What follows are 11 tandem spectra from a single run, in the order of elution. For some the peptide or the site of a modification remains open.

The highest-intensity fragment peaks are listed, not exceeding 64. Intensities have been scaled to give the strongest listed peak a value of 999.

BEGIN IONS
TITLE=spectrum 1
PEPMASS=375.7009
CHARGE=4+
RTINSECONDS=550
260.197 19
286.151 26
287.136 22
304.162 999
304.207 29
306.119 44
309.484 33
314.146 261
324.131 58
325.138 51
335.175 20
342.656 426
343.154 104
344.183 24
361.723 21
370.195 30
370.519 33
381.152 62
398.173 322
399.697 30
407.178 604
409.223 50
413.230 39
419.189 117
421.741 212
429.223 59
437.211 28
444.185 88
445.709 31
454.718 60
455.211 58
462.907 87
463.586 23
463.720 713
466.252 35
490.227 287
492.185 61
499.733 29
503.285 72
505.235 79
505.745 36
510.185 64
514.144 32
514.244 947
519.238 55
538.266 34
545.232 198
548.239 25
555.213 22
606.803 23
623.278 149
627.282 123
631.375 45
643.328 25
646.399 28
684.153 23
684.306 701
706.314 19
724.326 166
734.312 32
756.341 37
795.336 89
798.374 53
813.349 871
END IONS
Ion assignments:
260.20: y2
413.23: y8-NH3 2+
421.74: y8 2+
429.22: y12 3+
462.91: y13 3+
503.29: y5
631.38: y6
643.33: y12 2+
First choice: LTGDRDPNKGEGLK
ID confidence: very low, 35%
Not ruled out: something else (moderate, 65%)

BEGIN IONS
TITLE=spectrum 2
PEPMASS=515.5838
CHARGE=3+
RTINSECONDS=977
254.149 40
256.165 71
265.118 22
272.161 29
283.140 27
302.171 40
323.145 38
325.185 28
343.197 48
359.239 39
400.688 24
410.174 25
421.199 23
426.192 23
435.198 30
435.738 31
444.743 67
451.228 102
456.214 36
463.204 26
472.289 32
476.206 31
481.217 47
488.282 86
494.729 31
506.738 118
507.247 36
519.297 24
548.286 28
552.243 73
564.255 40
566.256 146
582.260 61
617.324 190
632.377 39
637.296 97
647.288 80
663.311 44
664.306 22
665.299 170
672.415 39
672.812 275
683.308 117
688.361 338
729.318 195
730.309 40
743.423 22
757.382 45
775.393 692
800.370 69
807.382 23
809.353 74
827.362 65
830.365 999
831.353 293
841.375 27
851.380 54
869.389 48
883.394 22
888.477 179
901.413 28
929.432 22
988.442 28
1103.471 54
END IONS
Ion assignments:
254.15: b3-H2O
272.16: b3
400.69: y6 2+
494.73: y8 2+
548.29: y4
552.24: y9 2+
637.30: y11 2+
663.31: y5
664.31: y12-NH3 2+
672.81: y12 2+
800.37: y6
883.39: y7-H2O
901.41: y7
988.44: y8
1103.47: y9
First choice: TVAGIDSTHDEMLR
ID confidence: high, 90%
Modified residues: none
Share of listed intensity explained: 15%
Backbone bonds with an ion: 8 of 13

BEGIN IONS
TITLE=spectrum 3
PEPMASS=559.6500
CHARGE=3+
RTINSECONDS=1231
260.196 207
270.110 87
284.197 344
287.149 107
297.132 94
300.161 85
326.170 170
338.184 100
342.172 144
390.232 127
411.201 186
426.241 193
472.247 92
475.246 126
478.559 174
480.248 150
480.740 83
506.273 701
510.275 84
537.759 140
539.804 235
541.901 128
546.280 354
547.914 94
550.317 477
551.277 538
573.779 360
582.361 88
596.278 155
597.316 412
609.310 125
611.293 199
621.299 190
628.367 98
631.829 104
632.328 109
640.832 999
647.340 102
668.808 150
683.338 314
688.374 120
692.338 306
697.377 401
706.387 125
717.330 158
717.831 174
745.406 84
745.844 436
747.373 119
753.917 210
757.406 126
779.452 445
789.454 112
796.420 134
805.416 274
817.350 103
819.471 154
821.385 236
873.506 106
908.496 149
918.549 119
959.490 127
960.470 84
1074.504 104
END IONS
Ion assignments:
284.20: b3
390.23: y7 2+
426.24: y4
539.80: y10 2+
597.32: y11 2+
631.83: y12-H2O 2+
632.33: y12-H2O 2+ isotope
640.83: y12 2+
688.37: y13-H2O 2+
697.38: y13 2+
745.41: y14-NH3 2+
753.92: y14 2+
779.45: y7
908.50: y8
First choice: VALLSN[+0.9840]GIEPQKGPPR
ID confidence: very high, 99%
Modified residues: deamidation on N6
Share of listed intensity explained: 30%
Backbone bonds with an ion: 8 of 15
Taxon: Myxococcus xanthus

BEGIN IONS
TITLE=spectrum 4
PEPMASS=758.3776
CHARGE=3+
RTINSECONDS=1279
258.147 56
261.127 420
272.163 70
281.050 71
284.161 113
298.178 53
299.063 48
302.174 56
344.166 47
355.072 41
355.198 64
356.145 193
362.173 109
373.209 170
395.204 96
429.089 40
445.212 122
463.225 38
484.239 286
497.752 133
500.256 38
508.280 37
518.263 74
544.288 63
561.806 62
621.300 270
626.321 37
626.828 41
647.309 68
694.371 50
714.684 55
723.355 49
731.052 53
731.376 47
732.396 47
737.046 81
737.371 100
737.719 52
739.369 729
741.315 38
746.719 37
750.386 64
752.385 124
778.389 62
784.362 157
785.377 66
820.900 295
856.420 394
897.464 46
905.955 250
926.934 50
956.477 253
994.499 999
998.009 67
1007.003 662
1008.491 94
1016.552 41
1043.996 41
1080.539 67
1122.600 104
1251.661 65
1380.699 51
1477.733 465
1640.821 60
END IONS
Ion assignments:
258.15: internal EK
261.13: b2
272.16: internal TVA
284.16: internal TTV-H2O
298.18: b3-CH4SO
302.17: internal TTV
344.17: b3-H2O
355.20: internal EKP
356.15: internal PEE
362.17: b3
373.21: internal TTVA
395.20: y3
445.21: b4-H2O
463.23: b4
484.24: internal PEEK
497.75: y8 2+
561.81: y9 2+
621.30: y5
626.32: y10 2+
626.83: y10 2+ isotope
732.40: b7-CH4SO
737.05: precursor-CH4SO 3+
739.37: y12 2+
778.39: b7-H2O
784.36: y6
820.90: y13 2+
856.42: y14 2+
905.96: y15 2+
956.48: y16 2+
994.50: y8
998.01: y17-H2O 2+
1007.00: y17 2+
1122.60: y9
1477.73: y12
First choice: LM[+15.9949]TTVAYPEEKPIYPEGYR
ID confidence: very high, 99%
Modified residues: oxidation on M2
Share of listed intensity explained: 80%
Backbone bonds with an ion: 12 of 18
Taxon: Myxococcus xanthus

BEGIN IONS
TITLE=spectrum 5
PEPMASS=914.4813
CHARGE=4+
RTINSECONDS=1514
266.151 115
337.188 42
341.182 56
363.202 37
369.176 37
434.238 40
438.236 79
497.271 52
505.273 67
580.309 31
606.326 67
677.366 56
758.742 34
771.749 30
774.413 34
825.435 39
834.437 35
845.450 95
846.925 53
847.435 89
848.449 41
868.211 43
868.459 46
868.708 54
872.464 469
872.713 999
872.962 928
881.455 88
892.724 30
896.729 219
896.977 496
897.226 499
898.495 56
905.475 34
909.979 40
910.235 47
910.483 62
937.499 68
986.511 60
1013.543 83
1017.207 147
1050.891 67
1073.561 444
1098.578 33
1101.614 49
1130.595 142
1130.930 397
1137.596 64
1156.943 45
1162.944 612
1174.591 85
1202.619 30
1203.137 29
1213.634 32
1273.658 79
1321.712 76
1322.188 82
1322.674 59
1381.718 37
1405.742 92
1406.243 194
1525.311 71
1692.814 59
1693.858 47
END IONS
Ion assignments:
266.15: b3
337.19: internal PPAA
341.18: internal PAAT
363.20: b4
369.18: internal PAAE
434.24: b5
438.24: internal PPAAT
497.27: internal PAAEK
505.27: b6
606.33: b7
758.74: y20 3+
774.41: b9
825.44: y22 3+
845.45: b10
846.93: y15 2+
872.46: y34 4+
872.71: y34 4+ isotope
872.96: y34 4+ 2nd isotope
881.46: y24 3+
896.73: y35 4+
896.98: y35 4+ isotope
897.23: y35 4+ 2nd isotope
909.98: precursor-H2O 4+
910.24: precursor-NH3 4+
910.48: precursor-NH3 4+ isotope
937.50: y26 3+
986.51: y8
1013.54: b12
1017.21: y29 3+
1050.89: y30 3+
1073.56: y9
1130.60: y33 3+
1130.93: y33 3+ isotope
1137.60: y20 2+
1162.94: y34 3+
1174.59: y10
1273.66: y11
1321.71: y24 2+
1381.72: b16
1405.74: y26 2+
1406.24: y26 2+ isotope
1525.31: y29 2+
First choice: APPPAATPAAPAPAAEKPVEKPGHQVTSPFVGTFYR
ID confidence: high, 90%
Modified residues: none
Share of listed intensity explained: 88%
Backbone bonds with an ion: 17 of 35
Taxon: Myxococcus xanthus

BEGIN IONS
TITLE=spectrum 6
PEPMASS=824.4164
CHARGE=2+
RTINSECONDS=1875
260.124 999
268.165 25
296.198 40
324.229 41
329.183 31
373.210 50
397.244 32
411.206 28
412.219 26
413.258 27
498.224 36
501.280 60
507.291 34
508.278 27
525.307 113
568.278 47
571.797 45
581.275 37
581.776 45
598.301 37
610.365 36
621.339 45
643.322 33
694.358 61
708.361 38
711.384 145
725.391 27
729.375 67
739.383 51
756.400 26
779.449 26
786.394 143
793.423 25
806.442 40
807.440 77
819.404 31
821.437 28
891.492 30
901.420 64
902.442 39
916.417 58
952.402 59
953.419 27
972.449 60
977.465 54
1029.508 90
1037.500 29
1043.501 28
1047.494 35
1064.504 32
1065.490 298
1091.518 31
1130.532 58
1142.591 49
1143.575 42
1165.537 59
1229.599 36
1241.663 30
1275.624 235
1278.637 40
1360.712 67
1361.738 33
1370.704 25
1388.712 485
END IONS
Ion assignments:
260.12: y3
268.17: internal IPG
324.23: internal IPI
373.21: y4
568.28: b4
581.78: b10 2+
952.40: b8
1037.50: a9
1065.49: b9
1275.62: b11
1360.71: a12
1370.70: b12-H2O
1388.71: b12
First choice: KYEFPGDDIPIIPGS
ID confidence: high, 90%
Modified residues: none
Share of listed intensity explained: 50%
Backbone bonds with an ion: 6 of 14

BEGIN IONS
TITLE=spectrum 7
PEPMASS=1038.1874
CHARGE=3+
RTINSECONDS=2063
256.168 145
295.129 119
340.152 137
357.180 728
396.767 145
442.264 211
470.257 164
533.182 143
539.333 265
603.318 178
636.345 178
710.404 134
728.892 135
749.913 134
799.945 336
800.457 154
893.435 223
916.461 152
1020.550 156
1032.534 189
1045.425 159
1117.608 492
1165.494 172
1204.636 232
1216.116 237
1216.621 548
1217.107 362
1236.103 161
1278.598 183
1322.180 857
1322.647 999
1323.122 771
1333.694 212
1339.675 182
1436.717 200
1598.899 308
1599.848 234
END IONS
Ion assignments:
256.17: b3
636.35: y5
916.46: b10
1020.55: y9
1117.61: y10
1204.64: y11
1333.69: y12
First choice: ALAAGANTVM[+15.9949]VGSLFAGTEESPGDVILYQGR at M+2
ID confidence: low, 60%
Not ruled out: something else (low, 40%)

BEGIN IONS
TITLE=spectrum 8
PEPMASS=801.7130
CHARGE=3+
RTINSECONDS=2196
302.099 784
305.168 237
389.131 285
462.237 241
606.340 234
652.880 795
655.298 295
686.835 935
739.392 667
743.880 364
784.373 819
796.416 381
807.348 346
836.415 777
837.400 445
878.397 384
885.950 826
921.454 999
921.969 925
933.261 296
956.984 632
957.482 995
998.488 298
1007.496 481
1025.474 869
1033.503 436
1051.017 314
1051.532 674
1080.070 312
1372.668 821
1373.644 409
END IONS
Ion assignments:
302.10: b3
389.13: b4
686.84: y11 2+
807.35: y6
836.42: y14 2+
878.40: y7
885.95: y15 2+
921.45: y16 2+
956.98: y17 2+
957.48: y17 2+ isotope
998.49: y18-H2O 2+
1007.50: y18 2+
1025.47: y8
1051.02: y19 2+
1372.67: y11
First choice: DDASTAAVADLPHIFAQMNQMR at M+1
ID confidence: high, 90%
Modified residues: none
Share of listed intensity explained: 56%
Backbone bonds with an ion: 10 of 21

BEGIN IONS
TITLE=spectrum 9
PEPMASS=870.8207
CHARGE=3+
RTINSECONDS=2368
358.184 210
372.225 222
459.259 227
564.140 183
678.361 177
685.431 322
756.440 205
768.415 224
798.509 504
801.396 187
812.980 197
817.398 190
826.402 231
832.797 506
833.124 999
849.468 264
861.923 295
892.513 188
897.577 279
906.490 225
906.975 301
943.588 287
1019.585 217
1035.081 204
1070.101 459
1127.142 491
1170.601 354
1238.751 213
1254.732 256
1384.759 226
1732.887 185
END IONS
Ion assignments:
358.18: b3
372.23: y3
459.26: y4
678.36: b12 2+
685.43: y6
756.44: b7
798.51: y7
812.98: y14 2+
832.80: y22 3+
833.12: y22 3+ isotope
897.58: y8
906.49: b16 2+
1070.10: y19 2+
1254.73: y11
First choice: LPM[+15.9949]IATLNDLKEEDLVIILSQPK at M+1
ID confidence: high, 85%
Not ruled out: something else (very low, 15%)
Modified residues: oxidation on M3
Share of listed intensity explained: 53%
Backbone bonds with an ion: 11 of 22
Taxon: Myxococcus xanthus

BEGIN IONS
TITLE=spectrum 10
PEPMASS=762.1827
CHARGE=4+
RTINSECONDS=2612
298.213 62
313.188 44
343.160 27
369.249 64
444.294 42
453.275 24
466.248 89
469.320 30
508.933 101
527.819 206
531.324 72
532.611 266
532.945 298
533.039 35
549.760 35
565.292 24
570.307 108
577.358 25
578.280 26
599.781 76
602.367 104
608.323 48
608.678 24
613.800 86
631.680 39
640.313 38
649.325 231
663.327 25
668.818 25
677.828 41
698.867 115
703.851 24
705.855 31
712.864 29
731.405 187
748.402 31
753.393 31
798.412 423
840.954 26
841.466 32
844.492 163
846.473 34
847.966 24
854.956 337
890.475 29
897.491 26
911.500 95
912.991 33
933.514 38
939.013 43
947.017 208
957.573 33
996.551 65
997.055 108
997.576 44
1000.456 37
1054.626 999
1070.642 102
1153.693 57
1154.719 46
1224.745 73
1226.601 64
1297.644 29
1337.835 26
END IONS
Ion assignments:
298.21: internal ALL
313.19: internal QAL
369.25: internal ALLA
444.29: y4
453.28: internal PILE
466.25: b14 3+
508.93: b15 3+
527.82: y10 2+
531.32: y5
532.61: b16 3+
532.95: b16 3+ isotope
565.29: b11 2+
570.31: b17 3+
577.36: y11 2+
602.37: y6
631.68: b19 3+
649.33: b13 2+
698.87: b14 2+
731.41: y7
798.41: b16 2+
844.49: y8
854.96: b17 2+
911.50: b18 2+
947.02: b19 2+
957.57: y9
996.55: b20 2+
997.06: b20 2+ isotope
1054.63: y10
1153.69: y11
1224.75: y12
1297.64: b13
1337.84: y13
First choice: LKGVTHYEGSGPAVQALLAVPILEASGLVR
ID confidence: very high, 99%
Modified residues: none
Share of listed intensity explained: 79%
Backbone bonds with an ion: 15 of 29
Taxon: Myxococcus xanthus

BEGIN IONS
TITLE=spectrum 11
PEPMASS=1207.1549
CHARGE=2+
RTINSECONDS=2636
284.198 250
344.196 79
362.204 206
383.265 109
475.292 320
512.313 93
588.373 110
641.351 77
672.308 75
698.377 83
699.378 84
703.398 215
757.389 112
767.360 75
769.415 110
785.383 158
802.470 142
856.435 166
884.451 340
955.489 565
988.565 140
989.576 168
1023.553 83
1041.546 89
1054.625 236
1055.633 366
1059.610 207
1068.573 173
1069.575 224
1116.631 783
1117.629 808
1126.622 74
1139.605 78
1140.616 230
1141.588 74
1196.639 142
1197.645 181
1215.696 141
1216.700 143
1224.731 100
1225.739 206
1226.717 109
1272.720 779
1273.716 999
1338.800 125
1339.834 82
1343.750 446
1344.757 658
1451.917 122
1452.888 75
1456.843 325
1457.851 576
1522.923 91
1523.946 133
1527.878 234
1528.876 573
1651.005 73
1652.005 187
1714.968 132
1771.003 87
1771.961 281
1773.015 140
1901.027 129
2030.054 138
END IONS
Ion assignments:
284.20: b3
344.20: y3-H2O
362.20: y3
383.27: b4
475.29: y4
512.31: b5
588.37: y5
641.35: b6
698.38: b7
699.38: b7 isotope
703.40: y6
802.47: y7
884.45: b8
955.49: b9
988.57: y9
989.58: y9 isotope
1059.61: y10
1068.57: b10
1069.58: b10 isotope
1116.63: y11
1117.63: y11 isotope
1139.61: b11
1140.62: b11 isotope
1196.64: b12
1197.65: precursor-NH3 2+
1215.70: y12
1216.70: y12 isotope
1272.72: y13
1273.72: y13 isotope
1343.75: y14
1344.76: y14 isotope
1456.84: y15
1457.85: y15 isotope
1527.88: y16
1528.88: y16 isotope
1771.00: y18
First choice: AVIVEEGWALAGVGASVVDIIQSK at M+2
ID confidence: high, 90%
Modified residues: none
Share of listed intensity explained: 74%
Backbone bonds with an ion: 18 of 23

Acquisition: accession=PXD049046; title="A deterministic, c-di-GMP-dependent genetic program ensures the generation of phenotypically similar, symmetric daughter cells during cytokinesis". This sample is of Myxococcus xanthus origin. Sample conditions: material: cells; treatment: biotin 100 µM and cephalexin 35 µg/ml; time: 4 h; medium: 1% CTT liquid medium; extract: streptavidin enrichment of biotinylated proteins, on-bead tryptic digest. The proteins underwent trypsin digestion. Instrument used: Orbitrap Exploris 480. Fragmentation used: HCD.